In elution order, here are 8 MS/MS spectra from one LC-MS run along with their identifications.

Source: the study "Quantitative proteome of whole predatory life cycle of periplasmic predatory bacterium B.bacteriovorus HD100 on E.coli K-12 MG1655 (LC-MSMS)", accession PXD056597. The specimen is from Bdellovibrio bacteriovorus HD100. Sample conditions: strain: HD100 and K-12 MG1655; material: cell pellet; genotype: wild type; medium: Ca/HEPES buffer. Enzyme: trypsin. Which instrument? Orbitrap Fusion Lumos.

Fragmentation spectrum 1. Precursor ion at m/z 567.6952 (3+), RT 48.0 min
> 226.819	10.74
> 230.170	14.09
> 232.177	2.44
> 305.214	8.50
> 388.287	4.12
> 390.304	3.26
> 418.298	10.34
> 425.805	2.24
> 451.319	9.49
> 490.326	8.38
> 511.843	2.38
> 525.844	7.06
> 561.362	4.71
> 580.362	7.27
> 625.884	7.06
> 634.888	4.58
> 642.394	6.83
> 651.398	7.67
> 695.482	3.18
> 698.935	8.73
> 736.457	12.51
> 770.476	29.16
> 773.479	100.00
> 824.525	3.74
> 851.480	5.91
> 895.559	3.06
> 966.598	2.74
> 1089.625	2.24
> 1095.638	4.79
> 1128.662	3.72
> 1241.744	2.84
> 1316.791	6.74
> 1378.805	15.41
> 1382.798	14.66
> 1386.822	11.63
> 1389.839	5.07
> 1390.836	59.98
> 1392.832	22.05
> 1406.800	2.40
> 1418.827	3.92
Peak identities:
451.319  y1+ +K(tmtpro)
580.362  y2+ +E
651.398  y3+ +A
851.480  y5+ +EA
642.394  y6++ +K(tmtpro)
418.298  b1+ +(tmtpro)-L
425.805  b2++ +K(tmtpro)
490.326  b3++ +E
525.844  b4++ +A
561.362  b5++ +A
625.884  b6++ +E
390.304  a1+
305.214  cleaved tag
Potential peptides:
- (tmtpro)-LK(tmtpro)EAAEK(tmtpro), probability 0.99
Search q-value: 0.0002
Species: Bdellovibrio bacteriovorus

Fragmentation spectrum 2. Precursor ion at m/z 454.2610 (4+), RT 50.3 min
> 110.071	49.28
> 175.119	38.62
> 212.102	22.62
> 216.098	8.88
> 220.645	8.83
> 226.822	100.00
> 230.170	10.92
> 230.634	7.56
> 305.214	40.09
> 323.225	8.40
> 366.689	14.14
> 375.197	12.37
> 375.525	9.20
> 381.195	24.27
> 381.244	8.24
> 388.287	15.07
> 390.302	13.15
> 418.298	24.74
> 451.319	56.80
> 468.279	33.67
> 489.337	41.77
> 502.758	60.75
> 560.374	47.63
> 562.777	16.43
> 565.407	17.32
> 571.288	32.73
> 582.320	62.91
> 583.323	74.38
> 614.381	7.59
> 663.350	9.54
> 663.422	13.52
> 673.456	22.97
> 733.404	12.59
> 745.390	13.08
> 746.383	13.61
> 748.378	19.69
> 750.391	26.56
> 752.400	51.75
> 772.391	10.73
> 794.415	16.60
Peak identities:
175.119  y1+ +R
230.634  y3++ +RE
502.758  y8++
571.288  y9++ +H
381.195  y9+++
663.350  y11++ +AL
418.298  b1+ +(tmtpro)-I
489.337  b2+ +A
560.374  b3+ +A
673.456  b4+ +L
772.391  y6-NH3+
562.777  y9-NH3++
390.302  a1+
110.071  immonium H
305.214  cleaved tag
Potential peptides:
- (tmtpro)-IAALHSQLTDRER, probability 0.99
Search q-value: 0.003
Species: Bdellovibrio bacteriovorus

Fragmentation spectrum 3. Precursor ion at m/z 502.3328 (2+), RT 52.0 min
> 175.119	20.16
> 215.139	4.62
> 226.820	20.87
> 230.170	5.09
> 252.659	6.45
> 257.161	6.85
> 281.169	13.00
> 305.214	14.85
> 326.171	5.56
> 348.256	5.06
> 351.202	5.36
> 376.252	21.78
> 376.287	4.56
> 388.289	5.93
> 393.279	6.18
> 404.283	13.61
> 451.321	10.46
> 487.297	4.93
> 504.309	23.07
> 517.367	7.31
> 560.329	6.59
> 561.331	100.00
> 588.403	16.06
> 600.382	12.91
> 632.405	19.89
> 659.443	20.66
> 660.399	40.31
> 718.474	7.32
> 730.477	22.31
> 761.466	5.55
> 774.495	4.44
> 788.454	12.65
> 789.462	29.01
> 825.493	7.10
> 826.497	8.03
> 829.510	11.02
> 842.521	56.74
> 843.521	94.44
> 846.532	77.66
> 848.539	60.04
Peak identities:
175.119  y1+ +R
487.297  y5+
600.382  y6+ +I
404.283  b1+ +(tmtpro)-V
517.367  b2+ +I
588.403  b3+ +A
659.443  b4+ +A
730.477  b5+ +A
257.161  y2-NH3+
376.287  a1+
305.214  cleaved tag
Potential peptides:
- (tmtpro)-VIAAAVR, probability 0.95
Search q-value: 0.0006
Species: Bdellovibrio bacteriovorus

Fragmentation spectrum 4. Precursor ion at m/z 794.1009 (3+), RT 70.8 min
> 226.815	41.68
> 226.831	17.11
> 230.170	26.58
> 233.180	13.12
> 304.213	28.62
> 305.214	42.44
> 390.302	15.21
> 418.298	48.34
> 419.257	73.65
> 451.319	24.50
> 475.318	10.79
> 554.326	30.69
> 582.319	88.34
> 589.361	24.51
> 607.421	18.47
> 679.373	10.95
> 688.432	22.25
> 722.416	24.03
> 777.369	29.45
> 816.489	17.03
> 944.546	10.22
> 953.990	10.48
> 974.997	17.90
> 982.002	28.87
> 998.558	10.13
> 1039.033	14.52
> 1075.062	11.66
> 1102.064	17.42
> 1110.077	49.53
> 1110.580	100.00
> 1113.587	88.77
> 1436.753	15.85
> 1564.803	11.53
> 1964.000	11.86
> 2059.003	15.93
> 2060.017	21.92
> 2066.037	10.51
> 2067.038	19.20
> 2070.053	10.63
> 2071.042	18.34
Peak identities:
451.319  y1+ +K(tmtpro)
607.421  y2+ +R
304.213  y2++
998.558  y5+ +FED
1436.753  y8+ +FQY
1564.803  y9+ +Q
982.002  y14++
418.298  b1+ +(tmtpro)-I
475.318  b2+ +G
589.361  b4+ +GG
688.432  b5+ +V
816.489  b6+ +Q
944.546  b7+ +Q
390.302  a1+
305.214  cleaved tag
Potential peptides:
- (tmtpro)-IGGGVQQFQYFEDRK(tmtpro), probability 0.99
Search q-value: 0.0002
Species: Bdellovibrio bacteriovorus

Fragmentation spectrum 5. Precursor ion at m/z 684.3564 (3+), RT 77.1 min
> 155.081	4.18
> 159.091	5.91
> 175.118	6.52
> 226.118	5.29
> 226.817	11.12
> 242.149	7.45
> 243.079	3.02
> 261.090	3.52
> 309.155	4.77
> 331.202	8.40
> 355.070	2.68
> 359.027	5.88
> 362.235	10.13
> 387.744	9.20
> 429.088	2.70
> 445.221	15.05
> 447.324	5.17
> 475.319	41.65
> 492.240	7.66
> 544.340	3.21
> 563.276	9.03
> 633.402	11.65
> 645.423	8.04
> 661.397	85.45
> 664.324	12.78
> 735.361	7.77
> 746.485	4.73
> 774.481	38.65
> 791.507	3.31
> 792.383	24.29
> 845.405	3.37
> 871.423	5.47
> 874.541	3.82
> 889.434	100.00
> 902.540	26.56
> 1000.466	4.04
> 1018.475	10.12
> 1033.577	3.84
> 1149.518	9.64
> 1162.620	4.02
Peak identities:
175.118  y1+ +R
492.240  y4+ +STE
563.276  y5+ +A
664.324  y6+ +T
735.361  y7+ +A
792.383  y8+ +G
889.434  y9+ +P
445.221  y9++
1018.475  y10+ +E
1149.518  y11+ +M
362.235  b1+ +(tmtpro)-G
475.319  b2+ +L
661.397  b3+ +W
774.481  b4+ +L
902.540  b5+ +Q
1033.577  b6+ +M
1162.620  b7+ +E
871.423  y9-H2O+
1000.466  y10-H2O+
447.324  a2+
633.402  a3+
746.485  a4+
874.541  a5+
155.081  internal PG
226.118  internal PGA
242.149  internal LQ
243.079  internal ME-H2O
261.090  internal ME
159.091  immonium W
Potential peptides:
- (tmtpro)-GLWLQMEPGATASTER, probability 0.99
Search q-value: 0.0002
Species: Bdellovibrio bacteriovorus

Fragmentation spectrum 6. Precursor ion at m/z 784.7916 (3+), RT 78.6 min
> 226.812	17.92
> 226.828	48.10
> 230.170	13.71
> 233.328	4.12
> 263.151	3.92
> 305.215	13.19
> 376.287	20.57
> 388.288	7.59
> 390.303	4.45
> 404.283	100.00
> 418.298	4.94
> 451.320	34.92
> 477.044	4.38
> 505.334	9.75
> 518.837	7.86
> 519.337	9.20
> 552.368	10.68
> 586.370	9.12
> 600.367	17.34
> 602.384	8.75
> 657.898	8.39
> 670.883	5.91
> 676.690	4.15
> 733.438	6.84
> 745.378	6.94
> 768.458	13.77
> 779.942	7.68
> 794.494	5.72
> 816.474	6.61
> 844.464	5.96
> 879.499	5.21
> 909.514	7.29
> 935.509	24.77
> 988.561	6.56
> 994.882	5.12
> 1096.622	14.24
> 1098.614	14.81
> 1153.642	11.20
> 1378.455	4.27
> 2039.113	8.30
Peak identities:
451.320  y1+ +K(tmtpro)
552.368  y2+ +T
794.494  y4+ +EL
909.514  y5+ +D
1153.642  y7+ +PF
418.298  b1+ +(tmtpro)-I
518.837  b4++ +DK(tmtpro)A
600.367  b5++ +Y
779.942  b8++ +PFD
844.464  b9++ +E
390.303  a1+
505.334  a2+
305.215  cleaved tag
519.337  b4++ isotope
Potential peptides:
- (tmtpro)-IDK(tmtpro)AYPFDELTK(tmtpro), probability 0.99
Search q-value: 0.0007
Species: Bdellovibrio bacteriovorus

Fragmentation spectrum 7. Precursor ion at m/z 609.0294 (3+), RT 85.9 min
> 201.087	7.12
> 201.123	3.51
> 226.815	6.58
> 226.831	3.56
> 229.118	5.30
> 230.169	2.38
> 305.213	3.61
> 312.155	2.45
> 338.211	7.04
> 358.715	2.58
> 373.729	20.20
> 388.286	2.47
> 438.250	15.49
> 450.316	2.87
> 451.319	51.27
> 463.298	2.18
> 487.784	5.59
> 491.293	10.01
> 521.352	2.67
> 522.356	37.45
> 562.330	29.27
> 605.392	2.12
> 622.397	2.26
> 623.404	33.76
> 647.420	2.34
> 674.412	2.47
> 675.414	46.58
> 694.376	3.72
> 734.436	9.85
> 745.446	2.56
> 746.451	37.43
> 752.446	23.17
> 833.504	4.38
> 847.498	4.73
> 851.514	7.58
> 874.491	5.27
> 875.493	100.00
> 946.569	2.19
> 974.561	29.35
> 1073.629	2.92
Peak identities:
451.319  y1+ +K(tmtpro)
522.356  y2+ +A
623.404  y3+ +T
752.446  y4+ +E
851.514  y5+ +V
491.293  b1+ +(tmtpro)-W
562.330  b2+ +A
675.414  b3+ +L
746.451  b4+ +A
875.493  b5+ +E
974.561  b6+ +V
1073.629  b7+ +V
605.392  y3-H2O+
734.436  y4-H2O+
833.504  y5-H2O+
463.298  a1+
647.420  a3+
847.498  a5+
946.569  a6+
201.087  internal AE
201.123  internal EV-CO
229.118  internal EV
305.213  cleaved tag
Potential peptides:
- (tmtpro)-WALAEVVETAK(tmtpro), probability 0.99
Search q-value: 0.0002
Species: Bdellovibrio bacteriovorus

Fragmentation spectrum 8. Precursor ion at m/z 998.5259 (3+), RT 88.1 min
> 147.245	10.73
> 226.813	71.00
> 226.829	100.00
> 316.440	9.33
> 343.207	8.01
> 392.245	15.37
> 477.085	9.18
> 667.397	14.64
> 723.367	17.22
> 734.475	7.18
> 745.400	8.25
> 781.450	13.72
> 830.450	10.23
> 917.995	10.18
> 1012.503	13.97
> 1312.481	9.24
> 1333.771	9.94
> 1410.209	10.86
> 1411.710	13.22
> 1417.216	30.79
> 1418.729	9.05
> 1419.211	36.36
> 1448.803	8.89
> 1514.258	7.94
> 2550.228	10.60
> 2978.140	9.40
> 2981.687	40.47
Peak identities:
830.450  y7+
1333.771  y9+ +K(tmtpro)A
667.397  y9++
1448.803  y10+ +D
781.450  y11++ +L
917.995  y14++ +ASD
392.245  b1+ +(tmtpro)-S
723.367  b4+ +MEA
1012.503  b7+ +FAA
1410.209  b21++
Potential peptides:
- (tmtpro)-SMEAFAAFASDLDK(tmtpro)ASQQQLAR, probability 0.90
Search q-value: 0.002
Species: Bdellovibrio bacteriovorus